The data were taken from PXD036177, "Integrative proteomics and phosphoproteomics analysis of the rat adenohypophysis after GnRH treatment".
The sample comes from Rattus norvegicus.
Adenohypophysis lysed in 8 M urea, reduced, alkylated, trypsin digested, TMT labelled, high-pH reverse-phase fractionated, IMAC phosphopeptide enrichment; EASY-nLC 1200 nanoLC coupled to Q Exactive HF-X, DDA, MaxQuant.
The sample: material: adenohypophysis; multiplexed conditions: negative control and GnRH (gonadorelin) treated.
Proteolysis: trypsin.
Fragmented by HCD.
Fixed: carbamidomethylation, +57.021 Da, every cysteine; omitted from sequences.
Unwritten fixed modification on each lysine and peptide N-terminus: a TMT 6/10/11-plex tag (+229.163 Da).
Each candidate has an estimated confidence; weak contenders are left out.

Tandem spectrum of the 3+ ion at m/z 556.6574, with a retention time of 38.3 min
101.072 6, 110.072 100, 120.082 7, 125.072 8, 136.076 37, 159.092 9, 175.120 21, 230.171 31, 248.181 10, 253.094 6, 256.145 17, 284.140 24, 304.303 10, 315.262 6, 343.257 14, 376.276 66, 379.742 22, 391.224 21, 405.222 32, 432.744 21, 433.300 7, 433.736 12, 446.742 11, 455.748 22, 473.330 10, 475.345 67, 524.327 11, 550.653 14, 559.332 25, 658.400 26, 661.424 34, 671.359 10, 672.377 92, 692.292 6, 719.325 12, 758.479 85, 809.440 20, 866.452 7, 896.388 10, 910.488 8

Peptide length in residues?
It has 10 residues.

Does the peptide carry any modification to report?
No, none.

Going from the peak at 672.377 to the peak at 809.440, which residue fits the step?
Gap 137.063: histidine (H), residue mass 137.059.

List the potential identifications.
IVDDHTPWVK (secure)

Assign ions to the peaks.
376.276 = y1, 475.345 = y2, 661.424 = y3, 758.479 = y4, 379.742 = y4(2+), 343.257 = b1, 672.377 = b4, 809.440 = b5, 405.222 = b5(2+), 910.488 = b6, 455.748 = b6(2+), 446.742 = b6-18(2+), 315.262 = a1, 550.653 = parent-18(3+), 253.094 = int(DH), 256.145 = int(PW-28), 284.140 = int(PW), 110.072 = imm H, 159.092 = imm W, 230.171 = cleaved tag

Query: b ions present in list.
b1, b4, b5 and b6.

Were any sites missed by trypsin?
No missed sites.

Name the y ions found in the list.
y1, y2, y3 and y4.